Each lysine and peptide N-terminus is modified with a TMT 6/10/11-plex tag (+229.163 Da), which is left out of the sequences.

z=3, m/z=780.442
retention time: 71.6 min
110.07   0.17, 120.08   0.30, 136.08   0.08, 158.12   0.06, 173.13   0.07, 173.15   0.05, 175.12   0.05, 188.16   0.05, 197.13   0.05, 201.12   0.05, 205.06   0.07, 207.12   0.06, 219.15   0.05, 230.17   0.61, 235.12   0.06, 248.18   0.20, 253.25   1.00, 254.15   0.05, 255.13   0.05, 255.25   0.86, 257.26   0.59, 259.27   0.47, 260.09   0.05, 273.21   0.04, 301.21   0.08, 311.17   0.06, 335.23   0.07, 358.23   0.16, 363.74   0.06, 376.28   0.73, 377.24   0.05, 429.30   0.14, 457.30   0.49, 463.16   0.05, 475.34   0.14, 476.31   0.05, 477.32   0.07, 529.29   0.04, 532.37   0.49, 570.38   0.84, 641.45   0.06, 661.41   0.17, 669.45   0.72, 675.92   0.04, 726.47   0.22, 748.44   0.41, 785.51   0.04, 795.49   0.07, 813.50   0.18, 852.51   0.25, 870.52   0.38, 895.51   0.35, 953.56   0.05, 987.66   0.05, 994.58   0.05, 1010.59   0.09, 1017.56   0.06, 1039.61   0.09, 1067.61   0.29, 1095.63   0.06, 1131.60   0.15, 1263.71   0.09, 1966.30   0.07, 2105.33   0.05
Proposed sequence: AGVLVGSGM[Oxidation]GGLTVFSEGVK - 99%
Modifications: oxidation on M9
Formula: C98[13C]8H177N23[15N]2O31S
Calculated monoisotopic mass: 2338.2972 Da
Bond coverage: 18 of 19
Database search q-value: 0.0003
Taxon: Pisum sativum
Observed mass: 2338.304 Da
Peak identities: 376.28 -> y1, 475.34 -> y2, 532.37 -> y3, 661.41 -> y4, 748.44 -> y5, 895.51 -> y6, 994.58 -> y7, 1095.63 -> y8, 301.21 -> b1, 358.23 -> b2, 457.30 -> b3, 570.38 -> b4, 669.45 -> b5, 726.47 -> b6, 813.50 -> b7, 870.52 -> b8, 1017.56 -> b9, 1131.60 -> b11, 795.49 -> b7-H2O, 852.51 -> b8-H2O, 953.56 -> b9-CH4SO, 1010.59 -> b10-CH4SO, 1067.61 -> b11-CH4SO, 273.21 -> a1, 429.30 -> a3, 641.45 -> a5, 785.51 -> a7, 173.13 -> internal-TV-CO, 201.12 -> internal-TV, 205.06 -> internal-GM[Oxidation], 120.08 -> immonium F, 230.17 -> tag ion

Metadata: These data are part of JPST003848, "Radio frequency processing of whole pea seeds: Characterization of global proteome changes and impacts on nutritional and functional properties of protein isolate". Sample origin: Lathyrus oleraceus subsp. oleraceus. The protease here was trypsin. Data acquired on Q Exactive.